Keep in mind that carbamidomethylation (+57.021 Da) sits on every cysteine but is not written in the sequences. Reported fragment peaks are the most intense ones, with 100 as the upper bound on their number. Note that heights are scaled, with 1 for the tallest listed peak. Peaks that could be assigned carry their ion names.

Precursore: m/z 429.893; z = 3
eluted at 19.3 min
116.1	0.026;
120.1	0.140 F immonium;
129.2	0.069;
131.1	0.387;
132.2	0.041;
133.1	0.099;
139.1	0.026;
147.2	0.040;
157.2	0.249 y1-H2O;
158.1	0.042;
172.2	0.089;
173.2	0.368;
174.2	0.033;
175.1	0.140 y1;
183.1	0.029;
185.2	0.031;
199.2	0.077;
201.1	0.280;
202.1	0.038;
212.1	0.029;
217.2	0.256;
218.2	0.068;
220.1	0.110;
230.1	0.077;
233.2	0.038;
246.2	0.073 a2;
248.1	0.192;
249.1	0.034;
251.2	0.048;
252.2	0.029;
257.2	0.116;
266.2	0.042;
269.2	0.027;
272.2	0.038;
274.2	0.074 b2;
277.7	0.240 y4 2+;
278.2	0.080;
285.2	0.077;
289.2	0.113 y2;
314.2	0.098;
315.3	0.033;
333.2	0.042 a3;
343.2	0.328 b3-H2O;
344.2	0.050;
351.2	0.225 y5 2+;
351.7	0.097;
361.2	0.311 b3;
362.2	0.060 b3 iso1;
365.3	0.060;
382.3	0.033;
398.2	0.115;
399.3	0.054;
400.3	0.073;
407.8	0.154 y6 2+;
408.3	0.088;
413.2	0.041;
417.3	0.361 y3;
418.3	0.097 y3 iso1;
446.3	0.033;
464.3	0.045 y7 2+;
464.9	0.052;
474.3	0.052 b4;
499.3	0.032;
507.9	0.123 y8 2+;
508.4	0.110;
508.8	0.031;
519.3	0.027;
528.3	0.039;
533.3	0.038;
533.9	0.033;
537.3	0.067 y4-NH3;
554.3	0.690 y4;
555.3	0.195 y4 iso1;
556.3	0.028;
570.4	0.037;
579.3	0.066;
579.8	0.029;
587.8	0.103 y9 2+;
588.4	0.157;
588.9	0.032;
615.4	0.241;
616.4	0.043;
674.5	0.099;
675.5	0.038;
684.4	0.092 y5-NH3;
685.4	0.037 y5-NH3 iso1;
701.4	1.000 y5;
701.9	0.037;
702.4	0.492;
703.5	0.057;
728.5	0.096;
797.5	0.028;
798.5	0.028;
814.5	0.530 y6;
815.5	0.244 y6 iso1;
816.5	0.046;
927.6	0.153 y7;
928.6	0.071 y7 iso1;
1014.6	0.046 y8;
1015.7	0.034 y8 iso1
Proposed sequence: LCSLIFHQNR
Confidence: 99%
Other candidates: nothing close
Mods: only the fixed ones
Intensity explained: 52%
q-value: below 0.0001
Source protein: Proteasome subunit beta 2 (psmB2, A9A2U7)
Residues: 94-103
Protein's organism: Nitrosopumilus maritimus

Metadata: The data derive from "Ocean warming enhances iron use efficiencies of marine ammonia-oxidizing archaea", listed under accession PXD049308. Species sampled: Nitrosopumilus maritimus SCM1. Recorded for this sample: strain: SCM1; material: whole cells; medium: trace metal clean medium with 1 mM ammonia. Protease used: trypsin. Mass spectrometer used: Orbitrap Fusion. Fragments were measured at unit resolution, so match them within 0.5 m/z.